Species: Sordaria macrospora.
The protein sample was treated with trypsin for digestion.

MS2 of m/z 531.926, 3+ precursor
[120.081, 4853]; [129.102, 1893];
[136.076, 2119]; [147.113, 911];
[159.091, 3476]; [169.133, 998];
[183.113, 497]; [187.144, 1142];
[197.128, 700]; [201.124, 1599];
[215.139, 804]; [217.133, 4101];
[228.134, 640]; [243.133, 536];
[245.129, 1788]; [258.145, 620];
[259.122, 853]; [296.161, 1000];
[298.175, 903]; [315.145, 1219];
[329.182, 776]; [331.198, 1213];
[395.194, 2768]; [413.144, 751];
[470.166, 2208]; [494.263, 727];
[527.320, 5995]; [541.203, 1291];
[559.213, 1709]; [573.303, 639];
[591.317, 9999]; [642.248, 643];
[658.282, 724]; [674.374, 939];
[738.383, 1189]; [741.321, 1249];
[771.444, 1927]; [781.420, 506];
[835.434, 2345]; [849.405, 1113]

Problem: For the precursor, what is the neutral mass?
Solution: 1592.756 Da, where the mass equals 3 times (m/z − 1.00728).

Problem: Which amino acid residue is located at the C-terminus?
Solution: Lysine, written K.

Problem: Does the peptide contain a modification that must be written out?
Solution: Yes, it has oxidation on M13.

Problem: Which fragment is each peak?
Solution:
y1+ +K	147.113
y3+ +TM(ox)	395.194
y4+ +V	494.263
y5+ +P	591.317
y5++	296.161
y6+ +F	738.383
y7+ +P	835.434
b5+	559.213
b6+ +V	658.282
y1-H2O+	129.102
y3-CH4SO+	331.198
y5-CH4SO+	527.320
y5-H2O+	573.303
b3-H2O+	413.144
b4-H2O+	470.166
b5-H2O+	541.203
b7-H2O+	741.321
int(PV-CO)	169.133
int(VT-H2O)	183.113
int(PV)	197.128
int(VT)	201.124
int(PF-CO)	217.133
int(GAV)	228.134
int(PF)	245.129
int(VTP)	298.175
int(WGA)	315.145
int(GAVT)	329.182
imm. F	120.081
imm. W	159.091

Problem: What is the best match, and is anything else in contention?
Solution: {"EDWGAVTPFPVTM(ox)K": "99%"}

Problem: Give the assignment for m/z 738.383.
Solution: That peak, m/z 738.383, is y6+: the last 6 residues (FPVTMK), charge 1+.